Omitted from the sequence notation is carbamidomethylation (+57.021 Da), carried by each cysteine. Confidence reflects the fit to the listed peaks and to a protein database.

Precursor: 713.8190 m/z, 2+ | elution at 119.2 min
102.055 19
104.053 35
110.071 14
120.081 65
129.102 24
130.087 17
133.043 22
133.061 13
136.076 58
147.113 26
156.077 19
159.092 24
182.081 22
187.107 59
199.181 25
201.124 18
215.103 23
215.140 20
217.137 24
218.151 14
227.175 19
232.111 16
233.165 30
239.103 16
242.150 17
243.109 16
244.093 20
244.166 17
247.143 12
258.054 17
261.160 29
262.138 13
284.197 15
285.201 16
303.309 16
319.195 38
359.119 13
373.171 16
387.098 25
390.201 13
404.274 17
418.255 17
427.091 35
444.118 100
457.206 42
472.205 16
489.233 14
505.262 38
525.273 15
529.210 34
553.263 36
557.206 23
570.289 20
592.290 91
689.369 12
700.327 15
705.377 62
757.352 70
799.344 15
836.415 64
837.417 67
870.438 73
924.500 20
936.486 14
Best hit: CN(-nh3)EGILGFYQDK
Reliability: 75%
Could also be: n/a
Peaks accounted for: 102.055 -> imm. E, 120.081 -> imm. F, 129.102 -> y1-H2O, 130.087 -> y1-NH3, 133.043 -> a1, 136.076 -> imm. Y, 147.113 -> y1, 258.054 -> b2, 262.138 -> y2, 284.197 -> internal GIL, 373.171 -> y3-NH3, 387.098 -> b3, 390.201 -> y3, 427.091 -> b4-NH3, 444.118 -> b4, 529.210 -> a5, 553.263 -> y4, 557.206 -> b5, 700.327 -> y5, 757.352 -> y6, 870.438 -> y7

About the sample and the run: The digestion used trypsin. Precursors were fragmented using HCD.